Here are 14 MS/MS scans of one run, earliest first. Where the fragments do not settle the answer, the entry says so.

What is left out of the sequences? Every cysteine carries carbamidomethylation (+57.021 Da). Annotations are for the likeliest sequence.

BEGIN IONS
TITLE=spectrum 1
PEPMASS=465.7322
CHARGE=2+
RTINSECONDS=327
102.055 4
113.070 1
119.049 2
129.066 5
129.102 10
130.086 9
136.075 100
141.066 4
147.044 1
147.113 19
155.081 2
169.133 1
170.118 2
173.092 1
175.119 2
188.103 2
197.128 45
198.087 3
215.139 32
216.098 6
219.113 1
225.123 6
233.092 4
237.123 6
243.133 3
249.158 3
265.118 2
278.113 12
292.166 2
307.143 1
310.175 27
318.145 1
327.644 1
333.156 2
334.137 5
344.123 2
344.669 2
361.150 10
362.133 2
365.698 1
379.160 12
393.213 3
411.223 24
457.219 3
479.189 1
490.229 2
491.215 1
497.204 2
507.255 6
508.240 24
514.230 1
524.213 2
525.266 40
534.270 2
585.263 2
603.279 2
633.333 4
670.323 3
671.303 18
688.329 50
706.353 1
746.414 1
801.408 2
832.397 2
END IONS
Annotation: a1 at 102.055, y1-H2O at 129.102, y1-NH3 at 130.086, Imm-Y at 136.075, y1 at 147.113, internal NT-CO at 188.103, internal NT-H2O at 198.087, a2 at 215.139, internal NT at 216.098, b2-H2O at 225.123, internal TY-CO at 237.123, b2 at 243.133, internal TY at 265.118, internal YN at 278.113, y2-H2O at 292.166, y2 at 310.175, y5^2 at 344.669, internal YNT-H2O at 361.150, internal YNT at 379.160, y3-H2O at 393.213, y3 at 411.223, parent-NH3^2 at 457.219, y4-H2O at 507.255, y4-NH3 at 508.240, y4 at 525.266, b5-H2O at 603.279, y5-H2O at 670.323, y5-NH3 at 671.303, y5 at 688.329, y6 at 801.408
Ranking:
1) ELYNTYK, probability 0.80
2) EIYNTYK, probability 0.20
Leucine and isoleucine cannot be told apart here.
Neutral mass: 929.450 Da

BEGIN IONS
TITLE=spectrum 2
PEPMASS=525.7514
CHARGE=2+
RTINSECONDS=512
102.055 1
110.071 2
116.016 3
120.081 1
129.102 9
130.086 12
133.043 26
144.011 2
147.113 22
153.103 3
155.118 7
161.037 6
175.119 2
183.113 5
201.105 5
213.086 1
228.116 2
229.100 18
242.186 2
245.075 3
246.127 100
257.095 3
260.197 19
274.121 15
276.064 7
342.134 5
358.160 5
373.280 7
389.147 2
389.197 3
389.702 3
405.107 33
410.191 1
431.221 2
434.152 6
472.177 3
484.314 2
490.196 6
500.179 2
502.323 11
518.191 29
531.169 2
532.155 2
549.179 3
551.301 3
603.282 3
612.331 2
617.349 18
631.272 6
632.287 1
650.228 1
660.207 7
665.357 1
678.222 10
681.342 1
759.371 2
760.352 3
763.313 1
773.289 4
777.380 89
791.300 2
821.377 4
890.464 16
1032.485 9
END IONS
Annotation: Imm-E at 102.055, y1-H2O at 129.102, y1-NH3 at 130.086, a1 at 133.043, y1 at 147.113, y2-H2O at 242.186, internal DE at 245.075, a2 at 246.127, y2 at 260.197, b2 at 274.121, internal CD at 276.064, internal DEI at 358.160, y3 at 373.280, internal LCD at 389.147, y6^2 at 389.197, internal CDE at 405.107, b3 at 434.152, y4-H2O at 484.314, y4 at 502.323, internal LCDE at 518.191, b4-H2O at 531.169, b4 at 549.179, y5 at 617.349, a5 at 650.228, b5-H2O at 660.207, b5 at 678.222, y6-H2O at 759.371, y6-NH3 at 760.352, a6 at 763.313, b6-H2O at 773.289, y6 at 777.380, b6 at 791.300, y7 at 890.464
Ranking:
1) CLCDEIIK, probability 0.99
Chemical formula: C43H75N11O15S2; Neutral mass: 1049.488 Da

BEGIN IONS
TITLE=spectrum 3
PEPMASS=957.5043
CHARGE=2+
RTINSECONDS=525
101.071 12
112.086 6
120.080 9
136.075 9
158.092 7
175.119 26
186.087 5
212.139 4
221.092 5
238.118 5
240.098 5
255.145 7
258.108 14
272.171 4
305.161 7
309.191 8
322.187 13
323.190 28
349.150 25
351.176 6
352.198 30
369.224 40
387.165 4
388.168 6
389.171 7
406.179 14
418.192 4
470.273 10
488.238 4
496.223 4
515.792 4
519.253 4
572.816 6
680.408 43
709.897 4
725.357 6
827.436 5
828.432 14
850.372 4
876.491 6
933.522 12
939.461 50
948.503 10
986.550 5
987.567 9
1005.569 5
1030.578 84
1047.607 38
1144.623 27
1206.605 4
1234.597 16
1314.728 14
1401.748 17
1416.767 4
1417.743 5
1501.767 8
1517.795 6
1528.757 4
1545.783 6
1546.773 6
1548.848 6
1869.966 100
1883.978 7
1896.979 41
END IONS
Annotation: Imm-Q at 101.071, Imm-R-NH3 at 112.086, Imm-F at 120.080, Imm-Y at 136.075, y1-NH3 at 158.092, y1 at 175.119, internal GQ at 186.087, b2 at 221.092, y2-NH3 at 255.145, y2 at 272.171, b3 at 349.150, y3-NH3 at 352.198, y3 at 369.224, y4 at 470.273, b4 at 496.223, y10-NH3^2 at 515.792, y11-NH3^2 at 572.816, y6 at 680.408, y14^2 at 709.897, b8-NH3 at 850.372, y9-NH3 at 933.522, parent-H2O^2 at 948.503, y10-NH3 at 1030.578, y10 at 1047.607, y11-NH3 at 1144.623, a12 at 1206.605, b12 at 1234.597, y13-NH3 at 1314.728, y14-NH3 at 1401.748, a15 at 1517.795, b15-NH3 at 1528.757, b15 at 1545.783
Ranking:
1) YGQFSGLNPGGRPITPPR, probability 0.99
Chemical formula: C86H132N26O24; Neutral mass: 1912.994 Da

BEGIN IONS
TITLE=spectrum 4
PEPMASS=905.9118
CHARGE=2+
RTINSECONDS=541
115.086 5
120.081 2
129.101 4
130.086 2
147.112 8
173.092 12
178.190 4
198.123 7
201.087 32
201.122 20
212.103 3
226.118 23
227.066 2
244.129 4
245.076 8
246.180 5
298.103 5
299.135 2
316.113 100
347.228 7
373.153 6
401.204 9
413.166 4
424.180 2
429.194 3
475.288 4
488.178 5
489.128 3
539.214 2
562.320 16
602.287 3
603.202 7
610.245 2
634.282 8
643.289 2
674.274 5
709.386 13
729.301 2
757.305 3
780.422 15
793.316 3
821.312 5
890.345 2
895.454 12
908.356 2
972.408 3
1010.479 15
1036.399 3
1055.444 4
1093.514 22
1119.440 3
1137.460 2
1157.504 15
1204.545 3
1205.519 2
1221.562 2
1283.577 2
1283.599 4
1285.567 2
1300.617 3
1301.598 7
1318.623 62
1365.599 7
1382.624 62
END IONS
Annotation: Imm-F at 120.081, y1-H2O at 129.101, y1-NH3 at 130.086, y1 at 147.112, a2 at 173.092, internal PQ-CO at 198.123, b2 at 201.087, internal TV at 201.122, internal PQ at 226.118, internal ED-H2O at 227.066, internal ED at 245.076, y2 at 246.180, b3-H2O at 298.103, b3 at 316.113, y3 at 347.228, internal PQM[Oxidation] at 373.153, a4 at 401.204, b4 at 429.194, y4 at 475.288, internal PQM[Oxidation]D at 488.178, y5 at 562.320, y11-H2O^2 at 634.282, y11^2 at 643.289, y6 at 709.386, y7 at 780.422, y8 at 895.454, y9 at 1010.479, y10-CH4SO at 1093.514, y10 at 1157.504, y11 at 1285.567, y12-CH4SO at 1318.623, y12-NH3 at 1365.599, y12 at 1382.624
Ranking:
1) AEDIPQM[Oxidation]DDAFSQTVK, probability 0.99
Chemical formula: C76H119N19O30S; Neutral mass: 1809.809 Da

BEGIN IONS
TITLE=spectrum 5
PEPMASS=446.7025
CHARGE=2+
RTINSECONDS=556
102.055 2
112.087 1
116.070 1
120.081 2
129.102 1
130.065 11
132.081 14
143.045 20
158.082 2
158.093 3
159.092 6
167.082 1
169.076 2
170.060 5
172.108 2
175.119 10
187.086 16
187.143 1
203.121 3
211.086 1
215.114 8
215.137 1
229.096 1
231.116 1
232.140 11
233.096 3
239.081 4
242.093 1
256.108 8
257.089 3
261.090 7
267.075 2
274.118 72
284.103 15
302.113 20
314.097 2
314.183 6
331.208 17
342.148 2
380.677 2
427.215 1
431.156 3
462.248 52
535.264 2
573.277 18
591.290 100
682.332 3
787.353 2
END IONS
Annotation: Imm-E at 102.055, Imm-R-NH3 at 112.087, y1-NH3 at 158.093, Imm-W at 159.092, y1 at 175.119, internal MV-CO at 203.121, y2-NH3 at 215.114, internal MV at 231.116, y2 at 232.140, internal EM-CO at 233.096, internal EM at 261.090, a2 at 274.118, b2-H2O at 284.103, b2 at 302.113, y3-NH3 at 314.183, y3 at 331.208, y6-NH3^2 at 380.677, b3 at 431.156, y4 at 462.248, y5-H2O at 573.277, y5 at 591.290
Ranking:
1) DWEMVGR, probability 0.99
Chemical formula: C38H57N11O12S; Neutral mass: 891.390 Da

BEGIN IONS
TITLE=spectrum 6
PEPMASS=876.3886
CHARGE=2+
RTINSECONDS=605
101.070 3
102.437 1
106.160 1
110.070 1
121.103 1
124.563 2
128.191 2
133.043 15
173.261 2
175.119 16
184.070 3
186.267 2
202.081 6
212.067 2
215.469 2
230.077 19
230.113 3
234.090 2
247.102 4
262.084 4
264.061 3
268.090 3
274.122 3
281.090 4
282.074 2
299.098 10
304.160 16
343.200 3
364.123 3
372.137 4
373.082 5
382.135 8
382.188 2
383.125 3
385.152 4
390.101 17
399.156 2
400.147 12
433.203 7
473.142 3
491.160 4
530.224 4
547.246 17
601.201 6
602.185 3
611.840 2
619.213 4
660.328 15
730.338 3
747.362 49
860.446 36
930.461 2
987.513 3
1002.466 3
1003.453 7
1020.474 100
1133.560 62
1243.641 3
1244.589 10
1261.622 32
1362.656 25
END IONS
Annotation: Imm-Q at 101.070, Imm-C(cam) at 133.043, y1 at 175.119, a2 at 202.081, b2-H2O at 212.067, b2 at 230.077, internal TQ at 230.113, internal CT-CO at 234.090, internal CT at 262.084, internal LC at 274.122, y2 at 304.160, internal TQL at 343.200, b3-NH3 at 373.082, y3 at 433.203, b4-H2O at 473.142, b4 at 491.160, y4-NH3 at 530.224, y4 at 547.246, b5-H2O at 601.201, b5-NH3 at 602.185, b5 at 619.213, y5 at 660.328, y6-NH3 at 730.338, y6 at 747.362, y7 at 860.446, y8-H2O at 1002.466, y8-NH3 at 1003.453, y8 at 1020.474, y9 at 1133.560, y10-NH3 at 1244.589, y10 at 1261.622, y11 at 1362.656
Ranking:
1) NDCTQLCLSLNEER, probability 0.99
Chemical formula: C68H114N22O28S2; Neutral mass: 1750.763 Da

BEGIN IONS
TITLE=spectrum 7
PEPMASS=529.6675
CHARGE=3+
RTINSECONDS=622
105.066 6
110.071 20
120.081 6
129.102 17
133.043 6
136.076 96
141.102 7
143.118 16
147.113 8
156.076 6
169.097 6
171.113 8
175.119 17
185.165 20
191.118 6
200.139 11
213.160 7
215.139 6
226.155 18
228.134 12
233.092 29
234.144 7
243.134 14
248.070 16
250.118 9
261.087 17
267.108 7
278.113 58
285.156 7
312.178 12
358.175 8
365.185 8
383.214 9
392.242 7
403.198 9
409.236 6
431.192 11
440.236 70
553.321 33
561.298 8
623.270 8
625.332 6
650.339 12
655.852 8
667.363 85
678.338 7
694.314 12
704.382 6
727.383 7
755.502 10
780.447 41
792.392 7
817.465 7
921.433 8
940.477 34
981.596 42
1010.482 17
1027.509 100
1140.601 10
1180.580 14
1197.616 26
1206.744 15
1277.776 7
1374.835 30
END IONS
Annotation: y1-H2O at 129.102, y1 at 147.113, a2 at 185.165, b2 at 213.160, y7 at 755.502, y9 at 981.596, y11 at 1206.744, y12 at 1277.776, y13 at 1374.835
Ranking:
1) IVPAPKPEPVSLVLK, probability 0.90
Chemical formula: C76H131N17O19; Neutral mass: 1585.981 Da

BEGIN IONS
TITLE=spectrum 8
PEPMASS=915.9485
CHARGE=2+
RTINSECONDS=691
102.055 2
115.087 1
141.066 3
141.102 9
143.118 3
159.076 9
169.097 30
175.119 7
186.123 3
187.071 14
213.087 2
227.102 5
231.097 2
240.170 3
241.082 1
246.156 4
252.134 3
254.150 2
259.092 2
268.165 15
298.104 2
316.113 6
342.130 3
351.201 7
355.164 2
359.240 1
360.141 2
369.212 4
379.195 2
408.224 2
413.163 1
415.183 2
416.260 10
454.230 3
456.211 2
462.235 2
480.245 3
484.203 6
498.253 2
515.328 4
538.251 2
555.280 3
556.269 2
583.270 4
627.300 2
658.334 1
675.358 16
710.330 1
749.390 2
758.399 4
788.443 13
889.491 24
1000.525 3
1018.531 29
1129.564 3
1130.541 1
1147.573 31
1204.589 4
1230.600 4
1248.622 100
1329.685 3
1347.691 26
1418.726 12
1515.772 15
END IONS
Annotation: Imm-E at 102.055, internal PA-CO at 141.102, a2 at 159.076, internal PA at 169.097, y1 at 175.119, b2 at 187.071, internal TE-H2O at 213.087, internal EP at 227.102, internal TE at 231.097, internal EE-H2O at 241.082, y2 at 246.156, internal EE at 259.092, internal PAV at 268.165, b3-H2O at 298.104, b3 at 316.113, internal TEE-H2O at 342.130, y3 at 359.240, internal TEE at 360.141, internal PAVT at 369.212, b4 at 413.163, y4 at 416.260, a5 at 456.211, b5 at 484.203, internal PAVTE at 498.253, y5 at 515.328, a6 at 555.280, b6 at 583.270, internal PAVTEE at 627.300, y6-NH3 at 658.334, y6 at 675.358, y14-H2O^2 at 749.390, y14^2 at 758.399, y7 at 788.443, y8 at 889.491, y9-H2O at 1000.525, y9 at 1018.531, y10-H2O at 1129.564, y10-NH3 at 1130.541, y10 at 1147.573, y11 at 1248.622, y12-H2O at 1329.685, y12 at 1347.691, y13 at 1418.726, y14 at 1515.772
Ranking:
1) GEEPAVTEETLCVGLAR, probability 0.99
Chemical formula: C76H127N21O29S; Neutral mass: 1829.882 Da

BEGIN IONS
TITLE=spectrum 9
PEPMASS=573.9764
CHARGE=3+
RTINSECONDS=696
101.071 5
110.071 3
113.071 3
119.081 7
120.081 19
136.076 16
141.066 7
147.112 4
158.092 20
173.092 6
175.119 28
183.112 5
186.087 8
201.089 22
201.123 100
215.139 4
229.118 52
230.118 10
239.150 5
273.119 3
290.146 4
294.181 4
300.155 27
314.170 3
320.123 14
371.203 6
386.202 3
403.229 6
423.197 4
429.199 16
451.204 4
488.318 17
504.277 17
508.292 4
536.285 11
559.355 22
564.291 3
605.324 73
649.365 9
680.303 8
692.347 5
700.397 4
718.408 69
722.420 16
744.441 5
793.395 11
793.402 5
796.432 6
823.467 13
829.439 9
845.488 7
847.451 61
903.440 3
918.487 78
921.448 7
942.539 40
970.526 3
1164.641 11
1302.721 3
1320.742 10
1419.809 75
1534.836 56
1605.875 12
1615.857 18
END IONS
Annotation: Imm-F at 120.081, Imm-Y at 136.076, a2 at 158.092, y1 at 175.119, b2 at 186.087, a3 at 273.119, internal DVR at 371.203, y7-H2O^2 at 403.229, y4 at 488.318, y5 at 559.355, y6 at 722.420, y7 at 823.467, y8 at 970.526, y10 at 1164.641, y11-H2O at 1302.721, y11 at 1320.742, y12 at 1419.809, y13 at 1534.836, y14 at 1605.875
Ranking:
1) NADVRPPFTYASLIR, probability 0.99
Chemical formula: C78H122N22O22; Neutral mass: 1718.907 Da
Probable second peptide in the scan: TQANHGALQFGDIPTSHLLFK/4 at m/z 574.55, with y1 at 147.112, y2 at 294.181, y6 at 744.441, b8 at 793.395, y7 at 845.488, b9 at 921.448, y8 at 942.539

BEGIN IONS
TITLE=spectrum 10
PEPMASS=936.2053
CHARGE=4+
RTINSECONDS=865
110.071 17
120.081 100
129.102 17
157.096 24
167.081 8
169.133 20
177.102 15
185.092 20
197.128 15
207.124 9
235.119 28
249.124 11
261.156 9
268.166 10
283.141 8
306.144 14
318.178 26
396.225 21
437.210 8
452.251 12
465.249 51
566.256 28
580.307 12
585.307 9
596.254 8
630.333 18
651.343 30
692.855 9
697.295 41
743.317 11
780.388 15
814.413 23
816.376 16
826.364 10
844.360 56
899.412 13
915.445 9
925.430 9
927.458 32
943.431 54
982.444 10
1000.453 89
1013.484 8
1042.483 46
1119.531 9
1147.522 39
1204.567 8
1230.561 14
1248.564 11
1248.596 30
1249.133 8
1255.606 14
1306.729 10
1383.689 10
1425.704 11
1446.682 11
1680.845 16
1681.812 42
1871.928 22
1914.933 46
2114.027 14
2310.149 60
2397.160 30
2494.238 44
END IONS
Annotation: Imm-H at 110.071, Imm-F at 120.081, y1-H2O at 129.102, internal VG at 157.096, internal PS-H2O at 167.081, internal PV-CO at 169.133, internal PS at 185.092, internal PV at 197.128, internal PH-CO at 207.124, internal PH at 235.119, internal FT at 249.124, y2 at 261.156, internal PVA at 268.166, internal GFT at 306.144, y3 at 318.178, internal PVAQ at 396.225, b4 at 437.210, internal PSPVA at 452.251, y4 at 465.249, b5 at 566.256, internal PSPVAQ at 580.307, internal PVAQPH at 630.333, y6 at 651.343, b6 at 697.295, internal PTHEMF at 743.317, y7 at 780.388, b7-H2O at 826.364, b7 at 844.360, b8-H2O at 925.430, y8 at 927.458, b8 at 943.431, b9-H2O at 982.444, b9 at 1000.453, y19-NH3^2 at 1013.484, y9 at 1042.483, a10 at 1119.531, b10 at 1147.522, b11-H2O at 1230.561, b11 at 1248.564, y11 at 1255.606, y13 at 1425.704, y16 at 1680.845, b16-H2O at 1681.812, y18 at 1914.933, y20 at 2114.027, y22 at 2310.149, y23 at 2397.160, y24 at 2494.238
Ranking:
1) TPTHEMFVGFTPSPVAQPHPSAGLNVDFESVFGNK, probability 0.99
Chemical formula: C170H249N43O51S; Neutral mass: 3740.792 Da

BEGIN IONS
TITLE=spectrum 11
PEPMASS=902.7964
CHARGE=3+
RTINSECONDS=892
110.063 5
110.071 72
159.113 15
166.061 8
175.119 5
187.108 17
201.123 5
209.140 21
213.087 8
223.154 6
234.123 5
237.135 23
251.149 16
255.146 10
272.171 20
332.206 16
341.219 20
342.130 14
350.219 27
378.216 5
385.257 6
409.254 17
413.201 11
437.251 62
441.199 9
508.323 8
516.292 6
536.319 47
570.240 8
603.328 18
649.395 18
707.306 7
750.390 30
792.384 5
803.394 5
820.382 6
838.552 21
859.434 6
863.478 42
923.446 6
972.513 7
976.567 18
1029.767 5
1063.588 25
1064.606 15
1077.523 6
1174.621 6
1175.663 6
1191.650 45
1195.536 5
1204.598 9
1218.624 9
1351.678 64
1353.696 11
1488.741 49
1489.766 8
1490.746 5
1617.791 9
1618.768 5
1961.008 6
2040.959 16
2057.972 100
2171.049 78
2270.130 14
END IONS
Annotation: Imm-H at 110.071, a2 at 159.113, y1 at 175.119, b2 at 187.108, internal SI at 201.123, internal HV-CO at 209.140, internal PD at 213.087, internal IH-CO at 223.154, internal HV at 237.135, internal IH at 251.149, y2-NH3 at 255.146, y2 at 272.171, internal PDE at 342.130, internal VIH at 350.219, y3 at 385.257, a4 at 409.254, b4 at 437.251, internal PDEV at 441.199, a5 at 508.323, y4 at 516.292, b5 at 536.319, internal PDEVE at 570.240, y5 at 603.328, b6 at 649.395, y6 at 750.390, y7 at 863.478, y15^2 at 923.446, b9-H2O at 972.513, y8 at 976.567, y9 at 1063.588, y18-NH3^2 at 1077.523, y10-NH3 at 1174.621, y10 at 1191.650, b11 at 1218.624, y11 at 1351.678, y12 at 1488.741, y13 at 1617.791, y17-NH3 at 2040.959, y17 at 2057.972, y18 at 2171.049, y19 at 2270.130
Ranking:
1) SVIHVLPDEVEHCQSILFSMLPR, probability 0.99
Chemical formula: C120H192N32O35S2; Neutral mass: 2705.367 Da

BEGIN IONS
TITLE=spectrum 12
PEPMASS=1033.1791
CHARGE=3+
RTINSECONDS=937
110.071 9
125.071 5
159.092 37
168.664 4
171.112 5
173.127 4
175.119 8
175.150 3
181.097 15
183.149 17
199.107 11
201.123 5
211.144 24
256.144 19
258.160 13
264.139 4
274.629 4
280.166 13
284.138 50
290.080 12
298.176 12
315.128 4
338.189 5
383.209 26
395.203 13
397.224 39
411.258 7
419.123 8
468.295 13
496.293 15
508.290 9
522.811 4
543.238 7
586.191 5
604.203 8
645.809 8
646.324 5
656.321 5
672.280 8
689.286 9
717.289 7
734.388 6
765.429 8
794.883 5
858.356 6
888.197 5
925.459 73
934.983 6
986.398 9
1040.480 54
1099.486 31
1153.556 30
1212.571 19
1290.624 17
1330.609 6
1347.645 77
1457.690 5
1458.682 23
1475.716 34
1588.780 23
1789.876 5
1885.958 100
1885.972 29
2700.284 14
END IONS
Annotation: Imm-H at 110.071, Imm-W at 159.092, internal GI at 171.112, internal TV-CO at 173.127, y1 at 175.119, internal PT-H2O at 181.097, a2 at 183.149, internal PT at 199.107, internal TV at 201.123, b2 at 211.144, internal PW-CO at 256.144, internal PTV-H2O at 280.166, internal PW at 284.138, internal CE at 290.080, internal PTV at 298.176, internal EGAG at 315.128, y2 at 338.189, y7^2 at 383.209, y3 at 395.203, b3 at 397.224, internal IPTV at 411.258, internal CEE at 419.123, a4 at 468.295, b4 at 496.293, y4 at 508.290, internal PWVC at 543.238, y11^2 at 645.809, b5 at 656.321, internal PWVCE at 672.280, y7 at 765.429, y14^2 at 794.883, y8 at 925.459, y17-NH3^2 at 934.983, y9 at 1040.480, b10 at 1099.486, y10 at 1153.556, b11 at 1212.571, y11 at 1290.624, y12-NH3 at 1330.609, y12 at 1347.645, y13-H2O at 1457.690, y13-NH3 at 1458.682, y13 at 1475.716, y14 at 1588.780, b17-H2O at 1789.876, y17 at 1885.958
Ranking:
1) LPWVCEEGAGIPTVLQGHIDCGSLLGYR, probability 0.99
Chemical formula: C137H213N37O41S2; Neutral mass: 3096.515 Da

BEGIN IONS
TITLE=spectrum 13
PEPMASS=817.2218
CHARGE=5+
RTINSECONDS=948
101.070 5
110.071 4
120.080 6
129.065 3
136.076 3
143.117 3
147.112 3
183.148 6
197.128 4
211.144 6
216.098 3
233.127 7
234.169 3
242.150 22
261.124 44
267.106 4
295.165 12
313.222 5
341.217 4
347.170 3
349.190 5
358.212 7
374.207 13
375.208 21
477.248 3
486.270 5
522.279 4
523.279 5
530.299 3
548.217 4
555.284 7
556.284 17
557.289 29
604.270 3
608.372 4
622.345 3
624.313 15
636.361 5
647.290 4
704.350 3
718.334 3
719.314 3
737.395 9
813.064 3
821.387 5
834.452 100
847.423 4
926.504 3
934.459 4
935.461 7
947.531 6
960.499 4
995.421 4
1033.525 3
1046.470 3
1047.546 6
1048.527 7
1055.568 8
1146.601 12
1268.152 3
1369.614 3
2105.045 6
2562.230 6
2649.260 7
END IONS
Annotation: a2 at 101.070, Imm-H at 110.071, Imm-F at 120.080, b2 at 129.065, y1 at 147.112, internal IP-CO at 183.148, internal IP at 211.144, internal SQ at 216.098, b3 at 242.150, y2-NH3 at 261.124, internal HE at 267.106, a4 at 313.222, b4 at 341.217, internal FQA at 347.170, y3 at 349.190, internal PLF at 358.212, y4 at 477.248, internal PLFQ at 486.270, internal PFSGSQ at 604.270, y5 at 624.313, y6 at 737.395, y7 at 834.452, y8 at 947.531, b10 at 1033.525
Ranking:
1) AGLVSPELHEQLLVAEQAVTGHHDPFSGSQIPLFQAMK, probability 0.90
Chemical formula: C183H285N49O55S; Neutral mass: 4081.073 Da

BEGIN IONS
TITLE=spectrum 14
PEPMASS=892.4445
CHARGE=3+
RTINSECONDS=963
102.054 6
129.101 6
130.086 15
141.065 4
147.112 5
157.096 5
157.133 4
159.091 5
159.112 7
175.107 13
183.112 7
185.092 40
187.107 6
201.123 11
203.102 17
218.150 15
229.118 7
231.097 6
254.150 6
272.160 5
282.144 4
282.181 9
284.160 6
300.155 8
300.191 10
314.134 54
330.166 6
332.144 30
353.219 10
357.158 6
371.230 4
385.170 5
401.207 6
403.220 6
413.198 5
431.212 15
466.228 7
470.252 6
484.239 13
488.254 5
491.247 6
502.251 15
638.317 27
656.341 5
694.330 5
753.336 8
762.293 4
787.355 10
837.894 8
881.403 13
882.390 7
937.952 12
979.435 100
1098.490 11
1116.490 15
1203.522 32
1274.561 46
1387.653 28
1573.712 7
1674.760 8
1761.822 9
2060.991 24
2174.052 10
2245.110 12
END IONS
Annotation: Imm-E at 102.054, y1-H2O at 129.101, y1-NH3 at 130.086, y1 at 147.112, Imm-W at 159.091, internal SV-CO at 159.112, a2 at 175.107, b2-H2O at 185.092, internal SV at 187.107, y2-NH3 at 201.123, b2 at 203.102, y2 at 218.150, internal EV at 229.118, internal TE at 231.097, internal AIS-H2O at 254.150, internal AIS at 272.160, internal EVA-H2O at 282.144, internal ISV-H2O at 282.181, internal EVA at 300.155, internal ISV at 300.191, b3-H2O at 314.134, y3-NH3 at 330.166, b3 at 332.144, internal VAIS at 371.230, a4 at 403.220, b4-H2O at 413.198, b4 at 431.212, b5-H2O at 484.239, y5 at 491.247, b5 at 502.251, y6 at 638.317, y13^2 at 694.330, y7 at 753.336, y14^2 at 787.355, y15^2 at 837.894, y16^2 at 881.403, y8 at 882.390, y17^2 at 937.952, y9 at 979.435, y10-H2O at 1098.490, y10 at 1116.490, y11 at 1203.522, y12 at 1274.561, y13 at 1387.653, y14 at 1573.712, y15 at 1674.760, y16 at 1761.822, y19 at 2060.991, y20 at 2174.052, y21 at 2245.110
Ranking:
1) TTEVAISVLSTWLASHPEDFGSEAK, probability 0.99
Chemical formula: C119H183N29O41; Neutral mass: 2674.312 Da

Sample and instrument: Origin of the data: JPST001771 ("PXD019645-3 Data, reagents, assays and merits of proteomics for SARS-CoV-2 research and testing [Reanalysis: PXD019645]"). Recorded for this sample: material: cells. Proteins were proteolysed with trypsin. Instrument = Orbitrap Fusion Lumos.